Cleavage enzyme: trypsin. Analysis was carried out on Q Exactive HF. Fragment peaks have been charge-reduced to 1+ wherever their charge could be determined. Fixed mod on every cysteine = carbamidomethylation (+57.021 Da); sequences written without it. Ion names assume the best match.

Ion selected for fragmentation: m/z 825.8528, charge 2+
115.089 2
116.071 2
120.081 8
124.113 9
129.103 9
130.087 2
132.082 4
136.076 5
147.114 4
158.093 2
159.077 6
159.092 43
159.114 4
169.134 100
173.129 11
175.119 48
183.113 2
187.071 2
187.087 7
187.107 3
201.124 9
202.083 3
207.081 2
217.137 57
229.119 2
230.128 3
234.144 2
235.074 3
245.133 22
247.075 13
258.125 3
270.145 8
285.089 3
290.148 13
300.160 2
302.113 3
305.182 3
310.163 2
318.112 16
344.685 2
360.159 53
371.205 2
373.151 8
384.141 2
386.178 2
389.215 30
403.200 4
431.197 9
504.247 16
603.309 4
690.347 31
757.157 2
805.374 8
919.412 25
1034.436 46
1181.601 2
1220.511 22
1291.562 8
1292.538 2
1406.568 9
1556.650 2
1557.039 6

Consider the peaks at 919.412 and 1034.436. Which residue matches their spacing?
Taking the difference yields 115.024, in agreement with aspartate (D), residue mass 115.027.

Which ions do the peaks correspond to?
y1 +R	175.12
y2 +D	290.15
y3 +V	389.22
y4 +D	504.25
y5 +V	603.31
y6 +S	690.35
y7 +D	805.37
y8 +N	919.41
y9 +D	1034.44
y10 +W	1220.51
y11 +A	1291.56
y12 +D	1406.57
b2 +LM	245.13
b3 +D	360.16
b4 +A	431.20
y1-NH3	158.09
y3-H2O	371.21
a2	217.14
a4	403.20
internal-DA-CO	159.08
internal-SV-CO	159.11
internal-DA	187.07
internal-SV	187.11
internal-AW-CO	230.13
internal-MD	247.08
internal-AW	258.13
internal-WD	302.11
internal-MDA	318.11
internal-DAW	373.15
immonium W	159.09

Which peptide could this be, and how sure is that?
{"LMDAWDNDSVDVDR": "99%"}